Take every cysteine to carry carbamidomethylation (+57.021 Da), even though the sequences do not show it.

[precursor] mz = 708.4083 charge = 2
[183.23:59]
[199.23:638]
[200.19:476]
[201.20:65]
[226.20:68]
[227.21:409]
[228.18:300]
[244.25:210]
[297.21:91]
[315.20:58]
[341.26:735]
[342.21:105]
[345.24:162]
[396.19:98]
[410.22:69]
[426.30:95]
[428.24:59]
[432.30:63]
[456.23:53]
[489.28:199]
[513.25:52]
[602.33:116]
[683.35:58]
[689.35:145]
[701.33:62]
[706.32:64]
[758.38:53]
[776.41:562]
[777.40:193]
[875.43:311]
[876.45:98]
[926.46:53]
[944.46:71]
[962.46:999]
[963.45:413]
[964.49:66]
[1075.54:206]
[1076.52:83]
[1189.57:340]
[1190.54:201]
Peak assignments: 244.25 y2 | 345.24 y3 | 432.30 y4 | 489.28 y5 | 602.33 y6 | 689.35 y7 | 776.41 y8 | 875.43 y9 | 962.46 y10 | 1075.54 y11 | 1189.57 y12 | 227.21 b2 | 341.26 b3 | 226.20 y2-18 | 758.38 y8-18 | 944.46 y10-18 | 199.23 a2 | 426.30 a4 | 513.25 a5 | 777.40 y8+i | 876.45 y9+i | 963.45 y10+i | 1076.52 y11+i | 1190.54 y12+i
Possible peptides:
  LINISVSSLGSTPK - high, 99%
PTMs: none
Calculated monoisotopic mass: 1414.8031 Da
Mass error: -0.8 ppm
Intensity explained: 79%
Backbone bonds with an ion: 11 of 13
Observed mass: 1414.802 Da
Residues the ladder does not order: P13-K14

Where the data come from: Organism of origin: Trichodesmium erythraeum IMS101. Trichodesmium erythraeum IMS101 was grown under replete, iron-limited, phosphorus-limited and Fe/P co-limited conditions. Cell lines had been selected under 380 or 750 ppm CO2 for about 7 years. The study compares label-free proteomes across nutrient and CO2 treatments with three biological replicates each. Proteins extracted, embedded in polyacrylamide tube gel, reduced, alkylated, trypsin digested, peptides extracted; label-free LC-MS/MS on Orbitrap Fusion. Sample details: strain: IMS101. Protein cleavage by trypsin. Which instrument? Orbitrap Fusion. The fragment scans are low resolution (about ±0.5 m/z).